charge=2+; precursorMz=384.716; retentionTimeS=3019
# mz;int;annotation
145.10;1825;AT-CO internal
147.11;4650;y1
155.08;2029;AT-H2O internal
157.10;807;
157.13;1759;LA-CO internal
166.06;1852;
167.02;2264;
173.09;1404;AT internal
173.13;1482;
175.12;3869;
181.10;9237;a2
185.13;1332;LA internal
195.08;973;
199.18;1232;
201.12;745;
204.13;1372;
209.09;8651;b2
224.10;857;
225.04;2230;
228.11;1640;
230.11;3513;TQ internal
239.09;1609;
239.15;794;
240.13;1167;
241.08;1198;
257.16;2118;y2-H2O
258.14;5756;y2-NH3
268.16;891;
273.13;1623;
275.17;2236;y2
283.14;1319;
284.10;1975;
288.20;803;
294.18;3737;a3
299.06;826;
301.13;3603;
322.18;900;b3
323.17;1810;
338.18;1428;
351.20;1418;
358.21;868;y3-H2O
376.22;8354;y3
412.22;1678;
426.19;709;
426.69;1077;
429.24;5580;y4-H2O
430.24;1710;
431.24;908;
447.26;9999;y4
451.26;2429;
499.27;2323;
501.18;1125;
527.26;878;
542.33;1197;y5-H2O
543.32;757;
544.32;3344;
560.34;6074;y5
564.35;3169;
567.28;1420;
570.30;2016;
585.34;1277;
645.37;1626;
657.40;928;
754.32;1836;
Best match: [Gln->pyro-Glu]-QPLATQK (99%)
Modifications: cyclisation to pyroglutamate on the N-terminus | Elemental formula: C34H57N9O11 | Monoisotopic mass: 767.4178 Da | Bonds covered: 5 of 6 | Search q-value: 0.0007

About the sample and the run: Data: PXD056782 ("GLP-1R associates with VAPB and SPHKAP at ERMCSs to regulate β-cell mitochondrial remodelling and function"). Origin (species): Rattus norvegicus. Proteins were subjected to digestion with trypsin. Mass spectrometer Q Exactive, fragmentation HCD.